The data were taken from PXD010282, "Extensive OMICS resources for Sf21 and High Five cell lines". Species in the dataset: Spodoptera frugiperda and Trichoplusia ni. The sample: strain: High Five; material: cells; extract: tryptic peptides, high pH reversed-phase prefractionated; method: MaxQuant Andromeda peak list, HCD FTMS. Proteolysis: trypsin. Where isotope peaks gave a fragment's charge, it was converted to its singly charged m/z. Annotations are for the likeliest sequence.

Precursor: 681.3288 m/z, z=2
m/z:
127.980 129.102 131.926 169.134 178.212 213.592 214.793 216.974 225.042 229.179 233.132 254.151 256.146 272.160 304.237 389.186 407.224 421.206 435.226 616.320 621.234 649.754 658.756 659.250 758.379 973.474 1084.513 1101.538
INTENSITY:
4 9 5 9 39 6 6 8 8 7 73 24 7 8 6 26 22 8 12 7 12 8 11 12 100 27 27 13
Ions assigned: 758.379 y6, 973.474 y8 +SQ, 1101.538 y9 +Q, 389.186 b3 +M(+15.99)IQ, 129.102 y1-18, 1084.513 y9-17, 233.132 a2
Plausible peptides: {"M(+15.99)IQSQPWEQAK": "90%"}
Modified residues: oxidation on M1; Calculated monoisotopic mass: 1360.6445 Da; Explained intensity: 55%; Protein: ATP-dependent RNA helicase (LOC113494462, A0A7E5VK78); Protein positions: 520-530; Taxon: Trichoplusia ni; Stretches of unproven order: M1-I2, S4-Q5, P6-K11